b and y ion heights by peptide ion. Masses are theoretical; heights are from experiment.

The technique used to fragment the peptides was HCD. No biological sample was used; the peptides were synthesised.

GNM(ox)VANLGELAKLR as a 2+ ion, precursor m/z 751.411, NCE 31
172.072 13 b2+
175.119 17 y1+
288.203 12 y2+
319.107 71 b3+
416.298 12 y3+
418.175 13 b4+
487.335 13 y4+
489.213 8 b5+
542.827 9 y10++
592.362 8 y11++
600.419 11 y5+
665.879 12 y12++
716.340 8 b7+
729.462 8 y6+
786.483 90 y7+
899.567 38 y8+
1013.610 64 y9+
1084.647 100 y10+
1183.716 32 y11+
1327.704 3 b13+

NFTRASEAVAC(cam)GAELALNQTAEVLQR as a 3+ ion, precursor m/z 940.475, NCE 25
175.119 36 y1+
262.119 3 b2+
303.178 47 y2+
416.262 97 y3+
439.212 8 b8++
488.746 10 b9++
515.330 46 y4+
519.267 5 b4+
524.265 11 b10++
529.783 5 y9++
586.325 5 y10++
590.305 8 b5+
604.280 11 b11++
632.791 18 b12++
644.373 34 y5+
668.309 28 b13++
677.337 9 b6+
678.386 9 y12++
715.410 49 y6+
732.830 80 b14++
789.372 42 b15++
806.379 15 b7+
816.457 69 y7+
824.891 39 b16++
877.416 25 b8+
881.433 10 b17++
922.470 8 y17++
938.455 7 b18++
944.516 53 y8+
976.485 84 b9+
1002.484 18 b19++
1047.522 48 b10+
1058.559 100 y9+
1115.560 5 y21++
1171.643 68 y10+
1207.552 19 b11+
1242.680 48 y11+
1264.574 6 b12+
1335.611 11 b13+
1355.764 15 y12+
1464.654 17 b14+
1484.807 8 y13+
1577.738 9 b15+
1648.775 10 b16+

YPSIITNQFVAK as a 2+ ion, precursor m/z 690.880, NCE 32
147.113 15 y1+
218.150 28 y2+
261.123 30 b2+
317.218 14 y3+
348.155 27 b3+
460.764 1 y8++
461.239 9 b4+
464.287 17 y4+
574.324 9 b5+
592.345 9 y5+
609.348 46 y11++
675.371 3 b6+
706.388 24 y6+
789.414 5 b7+
807.436 93 y7+
917.473 8 b8+
920.520 100 y8+
1033.604 32 y9+
1064.541 4 b9+
1120.636 84 y10+
1163.609 1 b10+
1217.689 12 y11+

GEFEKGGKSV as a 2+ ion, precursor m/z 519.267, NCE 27
118.086 5 y1+
187.071 39 b2+
205.118 54 y2+
288.179 1 y6++
333.213 3 y3+
334.140 18 b3+
352.701 2 y7++
390.235 3 y4+
417.211 11 b8++
426.235 100 y8++
447.256 31 y5+
460.727 56 b9++
463.182 16 b4+
490.756 11 y9++
575.351 32 y6+
591.277 5 b5+
648.299 4 b6+
704.394 30 y7+
705.320 6 b7+
833.415 60 b8+
851.462 48 y8+
920.447 3 b9+

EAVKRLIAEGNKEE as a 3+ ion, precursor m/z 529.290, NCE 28
148.060 75 y1+
201.087 61 b2+
277.103 23 y2+
292.679 5 b5++
300.155 9 b3+
349.221 9 b6++
353.156 2 y6++
388.675 8 y7++
405.198 13 y3+
405.763 22 b7++
441.282 11 b8++
505.803 28 b9++
519.241 7 y4+
534.314 8 b10++
576.262 48 y5+
579.809 37 y10++
584.352 4 b5+
591.336 46 b11++
643.857 83 y11++
655.383 84 b12++
693.391 100 y12++
697.436 4 b6+
705.305 30 y6+
719.904 44 b13++
728.910 18 y13++
776.342 65 y7+
810.520 10 b7+
881.557 5 b8+
889.426 4 y8+
1002.510 2 y9+
1010.599 4 b9+
1181.664 3 b11+

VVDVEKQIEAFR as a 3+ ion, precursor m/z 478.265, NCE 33
175.119 15 y1+
199.144 28 b2+
314.171 14 b3+
322.187 6 y2+
393.224 21 y3+
446.256 25 y7++
510.777 16 y8++
522.267 37 y4+
560.311 22 y9++
617.825 100 y10++
635.351 45 y5+
667.359 36 y11++
763.410 62 y6+
798.436 4 b7+
891.505 28 y7+
1020.547 19 y8+

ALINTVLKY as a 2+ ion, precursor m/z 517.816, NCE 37
182.081 20 y1+
185.128 98 b2+
298.213 9 b3+
310.176 100 y2+
423.260 47 y3+
522.329 19 y4+
623.376 22 y5+
737.419 54 y6+
850.503 36 y7+
963.587 4 y8+

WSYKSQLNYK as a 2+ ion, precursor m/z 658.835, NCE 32
147.113 57 y1+
274.119 30 b2+
310.176 44 y2+
424.219 30 y3+
437.182 4 b3+
440.748 19 y7++
522.280 29 y8++
537.303 19 y4+
565.277 4 b4+
565.796 47 y9++
585.783 9 b9++
652.309 6 b5+
665.362 14 y5+
752.394 100 y6+
780.367 9 b6+
880.489 44 y7+
893.452 11 b7+
1007.495 12 b8+
1043.552 39 y8+
1130.584 36 y9+
1170.558 7 b9+

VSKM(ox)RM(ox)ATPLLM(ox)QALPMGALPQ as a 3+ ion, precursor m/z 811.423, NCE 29
147.076 15 y1+
244.129 100 y2+
357.213 3 y3+
574.302 1 b10++
630.844 1 b11++
704.361 1 b12++
713.365 1 y7+
768.391 2 b13++
803.909 6 b14++
836.412 1 b7+
860.451 11 b15++
908.978 1 b16++
937.459 2 b8+
1003.009 2 b18++
1038.527 7 b19++
1095.069 6 b20++
1147.596 1 b10+
1260.680 1 b11+
1407.716 1 b12+
1606.811 1 b14+
1719.895 2 b15+